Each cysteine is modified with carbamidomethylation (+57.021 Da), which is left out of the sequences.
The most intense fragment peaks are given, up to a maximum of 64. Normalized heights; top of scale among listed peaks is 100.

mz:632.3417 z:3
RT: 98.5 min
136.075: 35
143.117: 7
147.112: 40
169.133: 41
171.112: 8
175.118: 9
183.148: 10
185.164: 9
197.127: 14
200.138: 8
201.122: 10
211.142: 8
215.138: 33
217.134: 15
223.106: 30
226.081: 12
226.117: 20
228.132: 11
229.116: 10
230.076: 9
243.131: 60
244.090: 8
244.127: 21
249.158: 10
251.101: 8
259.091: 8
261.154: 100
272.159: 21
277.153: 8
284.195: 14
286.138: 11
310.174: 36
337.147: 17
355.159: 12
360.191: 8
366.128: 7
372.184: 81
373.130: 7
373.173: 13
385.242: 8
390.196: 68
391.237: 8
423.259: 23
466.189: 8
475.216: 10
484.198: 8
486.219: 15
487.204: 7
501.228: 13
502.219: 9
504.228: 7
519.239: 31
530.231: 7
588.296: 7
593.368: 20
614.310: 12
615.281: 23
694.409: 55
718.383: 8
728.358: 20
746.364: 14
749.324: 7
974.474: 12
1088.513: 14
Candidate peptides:
  IPVYDGTLDNITGILYK (confidence 99%)
Mods: none; Monoisotopic mass: 1894.0088 Da; Intensity explained: 29%; Protein match: HlyC/CorC family transporter (NITMOv2_2300, A0A0K2GCM9); Order not shown by the fragments: I1-P2, V3-D5, G6-T7, L8-D9, G13-I14
Labelled peaks: imm. Y (136.08) | y1 (147.11) | a2 (183.15) | b2 (211.14) | internal GTL (272.16) | internal GIL (284.20) | y2 (310.17) | internal PVY (360.19) | internal ITGI (385.24) | y3 (423.26) | internal PVYD (475.22) | b5 (588.30) | y5 (593.37) | y6 (694.41) | b7-H2O (728.36) | b7 (746.36) | b9 (974.47) | b10 (1088.51)

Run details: Material from Nitrospira moscoviensis was analysed. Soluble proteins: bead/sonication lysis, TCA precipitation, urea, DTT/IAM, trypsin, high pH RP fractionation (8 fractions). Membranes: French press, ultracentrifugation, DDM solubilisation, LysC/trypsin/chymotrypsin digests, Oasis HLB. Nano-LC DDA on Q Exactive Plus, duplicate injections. Experimental condition: run type: fraction series; strain: M-1; genome: NZ_CP011801.1; material: cells; medium: NOB mineral salts medium with nitrite; setting: membrane bioreactor, steady state; extract: soluble protein fraction, high pH reversed-phase fractionated; fraction: high pH fraction 6. Cleaved with trypsin.